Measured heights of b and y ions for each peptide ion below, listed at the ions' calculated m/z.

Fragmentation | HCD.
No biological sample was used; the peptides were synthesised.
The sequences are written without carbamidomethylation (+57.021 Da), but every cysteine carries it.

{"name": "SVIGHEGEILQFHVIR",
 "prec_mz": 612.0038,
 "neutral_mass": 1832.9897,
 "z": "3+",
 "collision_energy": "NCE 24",
 "peak_mz": [187.108, 524.330, 606.348, 670.870, 671.399, 739.399, 767.910, 799.457, 809.379, 824.452, 922.463],
 "relInt": [400, 400, 800, 400, 400, 400, 1000, 400, 400, 800, 400],
 "label": ["b2", "y4", "y10^2", "y11^2", "y5", "y12^2", "y13^2", "y6", "b8", "y14^2", "b9"]}

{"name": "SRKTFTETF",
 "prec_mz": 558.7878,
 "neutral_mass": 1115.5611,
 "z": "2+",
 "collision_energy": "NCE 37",
 "peak_mz": [166.086, 244.140, 267.134, 310.679, 361.203, 372.235, 425.725, 473.283, 476.248, 620.352, 721.399, 850.442, 951.489],
 "relInt": [1000, 150, 790, 30, 80, 100, 150, 140, 170, 280, 280, 790, 100],
 "label": ["y1", "b2", "y2", "b5^2", "b6^2", "b3", "b7^2", "b4", "b8^2", "b5", "b6", "b7", "b8"]}

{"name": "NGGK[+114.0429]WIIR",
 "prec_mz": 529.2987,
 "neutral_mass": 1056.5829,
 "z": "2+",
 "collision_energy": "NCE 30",
 "peak_mz": [172.072, 175.119, 229.093, 288.203, 401.287, 415.256, 443.767, 471.231, 472.277, 587.366, 657.310, 829.504, 886.526, 943.547],
 "relInt": [110, 410, 50, 350, 350, 160, 240, 110, 690, 1000, 60, 210, 260, 180],
 "label": ["b2", "y1", "b3", "y2", "y3", "y5^2", "y6^2", "b4", "y7^2", "y4", "b5", "y5", "y6", "y7"]}

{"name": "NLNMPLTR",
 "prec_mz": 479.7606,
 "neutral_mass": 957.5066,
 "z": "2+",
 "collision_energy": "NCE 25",
 "peak_mz": [175.119, 228.134, 243.655, 276.167, 342.177, 389.251, 422.739, 473.218, 486.303, 617.344, 731.387, 844.471],
 "relInt": [40, 370, 10, 20, 130, 20, 20, 50, 510, 260, 1000, 20],
 "label": ["y1", "b2", "y4^2", "y2", "b3", "y3", "y7^2", "b4", "y4", "y5", "y6", "y7"]}

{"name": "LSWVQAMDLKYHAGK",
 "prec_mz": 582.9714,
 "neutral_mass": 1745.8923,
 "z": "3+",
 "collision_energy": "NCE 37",
 "peak_mz": [147.113, 201.123, 204.134, 275.171, 352.198, 387.203, 408.740, 412.230, 466.253, 567.292, 575.294, 631.322, 680.856, 703.389, 773.895, 816.473, 931.500, 1062.540, 1133.577, 1261.636, 1360.704],
 "relInt": [480, 710, 530, 770, 70, 50, 360, 700, 140, 310, 1000, 310, 360, 580, 80, 480, 690, 730, 910, 260, 80],
 "label": ["y1", "b2", "y2", "y3", "y6^2", "b3", "y7^2", "y4", "y8^2", "y10^2", "y5", "y11^2", "y12^2", "y6", "y13^2", "y7", "y8", "y9", "y10", "y11", "y12"]}

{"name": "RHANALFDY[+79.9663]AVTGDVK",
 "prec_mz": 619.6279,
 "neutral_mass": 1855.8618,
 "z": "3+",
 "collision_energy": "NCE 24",
 "peak_mz": [147.113, 240.127, 246.181, 275.646, 332.188, 405.722, 418.230, 463.236, 519.277, 524.223, 550.284, 584.750, 597.758, 618.346, 620.269, 663.369, 669.803, 689.383, 720.327, 748.838, 806.351, 810.437, 855.885, 925.464, 932.412, 1047.439, 1194.508],
 "relInt": [180, 40, 130, 360, 270, 120, 160, 240, 390, 260, 340, 510, 840, 210, 1000, 690, 90, 220, 130, 640, 200, 190, 40, 30, 170, 350, 300],
 "label": ["y1", "b4^2", "y2", "b5^2", "b6^2", "b7^2", "y4", "b8^2", "y5", "y9^2", "b5", "b9^2", "y10^2", "y6", "b10^2", "b6", "b11^2", "y7", "b12^2", "b13^2", "b14^2", "b7", "b15^2", "b8", "y8", "y9", "y10"]}

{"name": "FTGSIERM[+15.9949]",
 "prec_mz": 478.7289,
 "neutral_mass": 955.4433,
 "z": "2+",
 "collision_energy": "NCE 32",
 "peak_mz": [166.053, 249.123, 282.644, 322.154, 393.177, 405.195, 451.197, 564.281, 651.313, 708.334, 809.382],
 "relInt": [260, 208, 21, 73, 21, 21, 219, 115, 167, 1000, 312],
 "label": ["y1", "b2", "y4^2", "y2", "b4", "y7^2", "y3", "y4", "y5", "y6", "y7"]}

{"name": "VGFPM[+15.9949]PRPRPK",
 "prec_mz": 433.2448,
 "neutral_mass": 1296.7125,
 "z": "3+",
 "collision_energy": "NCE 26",
 "peak_mz": [157.097, 375.740, 497.784, 571.319, 599.829],
 "relInt": [50, 10, 470, 240, 1000],
 "label": ["b2", "y6^2", "y8^2", "y9^2", "y10^2"]}